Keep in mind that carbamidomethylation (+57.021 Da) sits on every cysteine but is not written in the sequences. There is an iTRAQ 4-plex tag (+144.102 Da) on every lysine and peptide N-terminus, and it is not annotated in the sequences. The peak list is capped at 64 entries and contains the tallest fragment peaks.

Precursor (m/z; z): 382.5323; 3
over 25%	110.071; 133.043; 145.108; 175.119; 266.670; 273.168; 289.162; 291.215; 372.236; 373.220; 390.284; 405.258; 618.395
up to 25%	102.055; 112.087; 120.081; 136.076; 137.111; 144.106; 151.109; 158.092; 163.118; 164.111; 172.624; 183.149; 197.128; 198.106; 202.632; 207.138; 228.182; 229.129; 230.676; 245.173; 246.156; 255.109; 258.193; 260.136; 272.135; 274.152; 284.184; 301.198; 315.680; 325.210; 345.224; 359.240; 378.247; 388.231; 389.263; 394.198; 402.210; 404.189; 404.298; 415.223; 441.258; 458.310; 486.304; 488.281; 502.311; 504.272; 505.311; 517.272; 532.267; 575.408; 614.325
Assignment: QVCPLDNR
Reliability: 99%
Close rivals: n/a
PTMs: only the fixed ones | Molecular formula: C44[13C]3H80N15[15N]O15S | Calculated mass: 1144.5781 Da | Mass error: -2.6 ppm | Bond coverage: 7 of 7 | Observed mass: 1144.575 Da | Order not shown by the fragments: none
Fragment annotation:
immonium R-NH3: 112.087
immonium C(cam): 133.043
cleaved tag: 145.108
y1-NH3: 158.092
y1: 175.119
a1: 245.173
y2-NH3: 272.135
b1: 273.168
y2: 289.162
b2: 372.236
y3: 404.189
a3: 504.272
y4: 517.272
b3: 532.267
y5: 614.325

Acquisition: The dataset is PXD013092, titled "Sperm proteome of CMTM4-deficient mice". The sample was obtained from Mus musculus. Experimental condition: material: sperm; itraq mix: Cmtm4 knockout and wild type. The digesting enzyme was trypsin. Spectra from Q Exactive.